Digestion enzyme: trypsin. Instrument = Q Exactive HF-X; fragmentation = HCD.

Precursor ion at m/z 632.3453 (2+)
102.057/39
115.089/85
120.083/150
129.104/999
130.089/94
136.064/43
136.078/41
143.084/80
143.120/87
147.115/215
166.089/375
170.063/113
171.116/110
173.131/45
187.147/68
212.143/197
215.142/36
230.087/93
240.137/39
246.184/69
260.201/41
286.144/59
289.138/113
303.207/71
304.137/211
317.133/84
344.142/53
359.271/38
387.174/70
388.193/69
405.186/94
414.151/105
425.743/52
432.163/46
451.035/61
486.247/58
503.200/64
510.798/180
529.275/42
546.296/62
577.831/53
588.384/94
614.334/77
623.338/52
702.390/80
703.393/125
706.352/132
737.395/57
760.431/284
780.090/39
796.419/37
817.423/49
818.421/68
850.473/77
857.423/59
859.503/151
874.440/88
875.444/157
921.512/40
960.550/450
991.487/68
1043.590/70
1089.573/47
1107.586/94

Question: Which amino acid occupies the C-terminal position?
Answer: Residue: lysine (K).

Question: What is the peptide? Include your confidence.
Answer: (+57.02)-VM(+15.99)TVGDTQLVK [0.85]; alternatively something unlisted [0.15]

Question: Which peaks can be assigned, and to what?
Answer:
* 129.10 = a1
* 130.09 = y1-NH3
* 147.12 = y1
* 240.14 = b2-CH4SO
* 246.18 = y2
* 304.14 = b2
* 359.27 = y3
* 387.17 = b3-H2O
* 405.19 = b3
* 486.25 = b4-H2O
* 588.38 = y5
* 623.34 = prec-H2O++
* 760.43 = y7
* 859.50 = y8
* 960.55 = y9
* 1043.59 = y10-CH4SO
* 1089.57 = y10-H2O
* 1107.59 = y10